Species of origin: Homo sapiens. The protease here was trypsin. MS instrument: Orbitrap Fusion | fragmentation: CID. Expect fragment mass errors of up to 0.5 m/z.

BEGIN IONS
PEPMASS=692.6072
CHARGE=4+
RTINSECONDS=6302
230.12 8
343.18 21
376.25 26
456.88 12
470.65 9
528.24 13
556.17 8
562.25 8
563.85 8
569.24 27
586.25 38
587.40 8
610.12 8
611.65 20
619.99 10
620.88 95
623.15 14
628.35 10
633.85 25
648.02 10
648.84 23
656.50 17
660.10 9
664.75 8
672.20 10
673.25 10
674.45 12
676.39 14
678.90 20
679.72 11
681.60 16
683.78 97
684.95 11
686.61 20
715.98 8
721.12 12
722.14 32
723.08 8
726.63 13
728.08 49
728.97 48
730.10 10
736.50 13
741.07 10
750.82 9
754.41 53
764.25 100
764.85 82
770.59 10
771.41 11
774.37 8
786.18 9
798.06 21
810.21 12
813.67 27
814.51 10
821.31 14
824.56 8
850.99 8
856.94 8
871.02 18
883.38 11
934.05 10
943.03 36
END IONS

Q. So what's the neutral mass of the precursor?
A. Using (m/z − 1.00728) × 4, the mass is 2766.400 Da.

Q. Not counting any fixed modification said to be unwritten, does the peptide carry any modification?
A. Yes. Reportable: a TMT 6/10/11-plex tag on the N-terminus, carbamidomethylation on C12 and a TMT 6/10/11-plex tag on K21.

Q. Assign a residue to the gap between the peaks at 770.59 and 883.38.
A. A gap of 112.79 fits leucine or isoleucine (L/I), residue mass 113.08.

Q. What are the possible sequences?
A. [+229.1629]-EQVPSLGSNVAC[+57.0215]GLAYTDYHK[+229.1629] (0.99)

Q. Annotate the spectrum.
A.
376.25: y1
563.85: y7^2+
569.24: b3-17
586.25: b3
587.40: b3 iso1
610.12: y14^3+
620.88: b10^2+
648.84: y9^2+
656.50: b11^2+
676.39: y3
736.50: b12^2+
764.25: y11^2+
770.59: b5
774.37: y4-17
821.31: b14^2+
856.94: b15^2+
871.02: y13^2+
883.38: b6
943.03: y15^2+

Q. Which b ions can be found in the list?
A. b3, b5, b6, b10, b11, b12, b14 and b15.

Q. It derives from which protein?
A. 2-hydroxyacyl-CoA lyase 2 (ILVBL, A1L0T0), residues 557 to 577.

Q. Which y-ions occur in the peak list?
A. y1, y3, y7, y9, y11, y13, y14 and y15.

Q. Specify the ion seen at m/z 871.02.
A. The peak at m/z 871.02 is the ion y13^2+, which here means the last 13 residues (NVACGLAYTDYHK), charge 2+.